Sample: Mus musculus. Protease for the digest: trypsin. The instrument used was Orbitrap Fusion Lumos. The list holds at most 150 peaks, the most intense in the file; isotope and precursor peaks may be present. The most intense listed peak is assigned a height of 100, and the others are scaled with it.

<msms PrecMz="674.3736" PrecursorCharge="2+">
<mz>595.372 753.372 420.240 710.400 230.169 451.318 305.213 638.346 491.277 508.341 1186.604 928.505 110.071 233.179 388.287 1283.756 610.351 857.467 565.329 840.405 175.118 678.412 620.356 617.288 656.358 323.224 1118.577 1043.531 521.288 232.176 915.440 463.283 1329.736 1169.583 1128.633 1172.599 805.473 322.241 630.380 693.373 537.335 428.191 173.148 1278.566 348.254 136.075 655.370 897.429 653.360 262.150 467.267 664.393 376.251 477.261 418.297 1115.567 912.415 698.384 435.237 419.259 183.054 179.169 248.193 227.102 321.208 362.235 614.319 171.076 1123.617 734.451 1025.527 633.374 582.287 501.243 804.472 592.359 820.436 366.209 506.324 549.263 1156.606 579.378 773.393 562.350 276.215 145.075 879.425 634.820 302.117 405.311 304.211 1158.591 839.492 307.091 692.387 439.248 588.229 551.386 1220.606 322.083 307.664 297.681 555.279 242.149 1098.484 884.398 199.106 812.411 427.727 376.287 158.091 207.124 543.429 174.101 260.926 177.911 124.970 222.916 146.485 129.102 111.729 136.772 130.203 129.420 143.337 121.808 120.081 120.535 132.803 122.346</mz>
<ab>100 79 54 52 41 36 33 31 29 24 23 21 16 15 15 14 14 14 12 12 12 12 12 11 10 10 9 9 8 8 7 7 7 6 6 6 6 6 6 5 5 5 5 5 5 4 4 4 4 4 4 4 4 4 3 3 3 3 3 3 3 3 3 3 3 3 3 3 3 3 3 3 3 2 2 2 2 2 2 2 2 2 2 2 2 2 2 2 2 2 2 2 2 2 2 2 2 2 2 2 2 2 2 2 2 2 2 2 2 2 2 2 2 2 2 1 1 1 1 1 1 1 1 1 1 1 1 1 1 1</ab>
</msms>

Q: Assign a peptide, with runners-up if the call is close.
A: [TMTpro]-DAFN[Deamidated]SGK[TMTpro] [very strong]

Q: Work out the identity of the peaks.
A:
120.081 → Imm-F
305.213 → intact tag
420.240 → b1
451.318 → y1
463.283 → a2
491.277 → b2
508.341 → y2
595.372 → y3
610.351 → a3
638.346 → b3
692.387 → y4-H2O
693.373 → y4-NH3
710.400 → y4
753.372 → b4
812.411 → a5
840.405 → b5
857.467 → y5
897.429 → b6
928.505 → y6

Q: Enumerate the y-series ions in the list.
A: y1, y2, y3, y4, y5 and y6.

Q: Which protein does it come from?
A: Aldehyde dehydrogenase, dimeric NADP-preferring (Aldh3a1, P47739), residues 13 to 19 (other genes whose proteins hold it: 1).

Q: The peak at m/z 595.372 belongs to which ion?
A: The ion at m/z 595.372 is y3, corresponding to the last 3 residues (SGK), charge 1+.

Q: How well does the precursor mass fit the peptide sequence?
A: From the calculated m/z, 674.3736, an error of -0.1 ppm follows.